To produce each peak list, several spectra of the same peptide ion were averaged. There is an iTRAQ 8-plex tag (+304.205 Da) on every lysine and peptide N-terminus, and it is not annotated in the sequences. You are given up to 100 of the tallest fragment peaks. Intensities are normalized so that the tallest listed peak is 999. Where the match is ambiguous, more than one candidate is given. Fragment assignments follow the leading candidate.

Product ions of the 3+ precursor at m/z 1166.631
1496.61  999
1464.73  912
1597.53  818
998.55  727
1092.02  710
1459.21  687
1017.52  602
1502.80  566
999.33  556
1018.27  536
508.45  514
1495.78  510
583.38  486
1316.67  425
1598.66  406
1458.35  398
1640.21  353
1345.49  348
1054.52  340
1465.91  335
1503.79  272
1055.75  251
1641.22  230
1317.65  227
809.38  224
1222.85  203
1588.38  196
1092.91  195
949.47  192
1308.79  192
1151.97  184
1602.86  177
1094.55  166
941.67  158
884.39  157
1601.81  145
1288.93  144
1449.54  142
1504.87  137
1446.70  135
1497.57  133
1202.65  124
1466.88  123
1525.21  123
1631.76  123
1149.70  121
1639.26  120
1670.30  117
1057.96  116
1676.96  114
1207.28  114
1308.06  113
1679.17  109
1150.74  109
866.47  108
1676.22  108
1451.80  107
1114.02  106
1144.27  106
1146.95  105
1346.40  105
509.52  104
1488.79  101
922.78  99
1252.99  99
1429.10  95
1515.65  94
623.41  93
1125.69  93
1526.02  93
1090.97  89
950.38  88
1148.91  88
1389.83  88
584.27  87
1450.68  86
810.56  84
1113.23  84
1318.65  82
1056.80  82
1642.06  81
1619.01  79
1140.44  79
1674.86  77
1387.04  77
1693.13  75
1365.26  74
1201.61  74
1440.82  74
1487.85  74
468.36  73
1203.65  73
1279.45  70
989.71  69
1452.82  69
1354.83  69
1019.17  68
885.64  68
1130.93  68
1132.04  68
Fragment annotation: 468.36 (b1); 508.45 (y2); 509.52 (y2 iso1); 583.38 (b2); 584.27 (b2 iso1); 623.41 (y3); 809.38 (y5); 810.56 (y5 iso1); 884.39 (b5); 922.78 (y6); 941.67 (b6); 949.47 (y13^2); 989.71 (y14-18^2); 998.55 (y14^2); 1017.52 (b13^2); 1054.52 (b7); 1092.02 (y16^2); 1094.55 (y8); 1201.61 (b8); 1202.65 (b17^2); 1222.85 (y18^2); 1279.45 (y19^2); 1288.93 (b19^2); 1308.06 (y20^2); 1316.67 (b9); 1317.65 (b9 iso1); 1345.49 (b20^2); 1458.35 (y23^2); 1464.73 (y12); 1465.91 (y12 iso1); 1495.78 (b23^2); 1502.80 (b11); 1503.79 (b11 iso1); 1601.81 (b12); 1602.86 (b12 iso1)
Likeliest peptide: YDSTLGIFDADVKPSGETAISVDGK, 99%
Modified residues: only the fixed ones; Explained intensity: 48%; Backbone bonds with an ion: 15 of 24; From protein: Glyceraldehyde-3-phosphate dehydrogenase GAPA1, chloroplastic (GAPA1, P25856); Order taken from the database: S3-L5, A10-D11, P14-E17, T18-A19, S21-V22, G24-K25

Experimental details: The sample was sourced from Arabidopsis thaliana. Fragmentation mode: CID. The fragment scans are low resolution (about ±0.5 m/z).